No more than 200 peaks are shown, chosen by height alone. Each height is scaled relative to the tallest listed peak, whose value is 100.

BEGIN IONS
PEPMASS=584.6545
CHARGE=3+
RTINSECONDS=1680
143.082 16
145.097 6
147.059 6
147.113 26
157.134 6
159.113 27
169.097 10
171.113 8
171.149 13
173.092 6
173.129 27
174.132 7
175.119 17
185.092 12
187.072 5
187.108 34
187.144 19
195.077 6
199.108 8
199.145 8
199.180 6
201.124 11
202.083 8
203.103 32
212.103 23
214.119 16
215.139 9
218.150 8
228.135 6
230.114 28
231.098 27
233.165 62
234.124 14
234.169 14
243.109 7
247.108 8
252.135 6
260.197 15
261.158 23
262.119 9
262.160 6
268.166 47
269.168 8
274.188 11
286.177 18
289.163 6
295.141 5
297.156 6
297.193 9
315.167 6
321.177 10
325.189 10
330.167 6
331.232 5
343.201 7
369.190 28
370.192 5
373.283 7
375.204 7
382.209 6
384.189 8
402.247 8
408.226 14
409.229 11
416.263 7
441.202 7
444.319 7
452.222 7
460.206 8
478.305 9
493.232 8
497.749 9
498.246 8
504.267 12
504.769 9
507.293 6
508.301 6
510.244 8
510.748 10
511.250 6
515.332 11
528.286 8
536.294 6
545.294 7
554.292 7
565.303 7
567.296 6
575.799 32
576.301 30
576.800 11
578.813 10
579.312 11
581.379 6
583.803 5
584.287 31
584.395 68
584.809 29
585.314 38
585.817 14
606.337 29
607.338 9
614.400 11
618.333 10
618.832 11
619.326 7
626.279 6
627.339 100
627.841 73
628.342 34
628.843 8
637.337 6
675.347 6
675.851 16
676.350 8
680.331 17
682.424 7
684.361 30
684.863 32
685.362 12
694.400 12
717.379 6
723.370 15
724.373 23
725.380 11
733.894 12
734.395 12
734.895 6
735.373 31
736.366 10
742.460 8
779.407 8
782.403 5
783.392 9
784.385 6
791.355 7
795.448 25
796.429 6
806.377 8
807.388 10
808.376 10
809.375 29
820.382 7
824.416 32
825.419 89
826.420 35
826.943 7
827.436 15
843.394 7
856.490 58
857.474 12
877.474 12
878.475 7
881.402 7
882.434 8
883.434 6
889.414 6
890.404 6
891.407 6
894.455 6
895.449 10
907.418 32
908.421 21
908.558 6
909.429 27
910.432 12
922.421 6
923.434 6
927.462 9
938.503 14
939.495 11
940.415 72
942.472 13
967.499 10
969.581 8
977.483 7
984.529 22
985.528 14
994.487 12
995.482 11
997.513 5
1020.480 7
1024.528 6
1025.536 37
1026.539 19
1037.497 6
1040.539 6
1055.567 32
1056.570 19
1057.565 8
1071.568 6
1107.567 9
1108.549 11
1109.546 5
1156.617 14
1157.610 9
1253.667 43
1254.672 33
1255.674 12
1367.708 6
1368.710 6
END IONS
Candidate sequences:
1. VSVVNPTAQC(pam)THALLK	0.70
Matched peaks: 147.113 -> y1, 159.113 -> a2, 169.097 -> b2-H2O, 187.108 -> b2, 187.144 -> y3^2, 260.197 -> y2, 268.166 -> b3-H2O, 269.168 -> b3-H2O iso1, 286.177 -> b3, 373.283 -> y3, 384.189 -> internal NPTA, 444.319 -> y4, 528.286 -> y9^2, 578.813 -> y10^2, 579.312 -> b6-NH3, 581.379 -> y5, 618.333 -> y11-H2O^2, 618.832 -> y11-H2O^2 iso1, 627.339 -> y11^2, 627.841 -> y11^2 iso1, 628.342 -> y11^2 iso2, 628.843 -> y11^2 iso3, 675.851 -> y12-NH3^2, 676.350 -> y12-NH3^2 iso1, 682.424 -> y6, 684.361 -> y12^2, 684.863 -> y12^2 iso1, 685.362 -> y12^2 iso2, 733.894 -> y13^2, 734.395 -> y13^2 iso1, 734.895 -> y13^2 iso2, 826.943 -> y15^2, 967.499 -> y8-NH3, 984.529 -> y8, 985.528 -> y8 iso1, 1055.567 -> y9, 1056.570 -> y9 iso1, 1057.565 -> y9 iso2, 1156.617 -> y10, 1253.667 -> y11, 1254.672 -> y11 iso1, 1255.674 -> y11 iso2, 1367.708 -> y12, 1368.710 -> y12 iso1

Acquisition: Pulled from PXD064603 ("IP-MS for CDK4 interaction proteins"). This sample is of Homo sapiens origin. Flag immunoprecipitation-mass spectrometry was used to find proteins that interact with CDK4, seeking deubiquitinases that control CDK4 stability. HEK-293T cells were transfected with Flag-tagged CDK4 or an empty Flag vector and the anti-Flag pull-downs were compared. Recorded for this sample: strain: HEK-293T; material: cells; genotype: Flag empty vector; treatment: anti-Flag immunoprecipitation; time: 48 h after transfection; extract: Flag M2-agarose pull-down, SDS-PAGE. The digest was prepared with trypsin. The peptide ions were fragmented by HCD; the mass spectrometer was Orbitrap Fusion Lumos.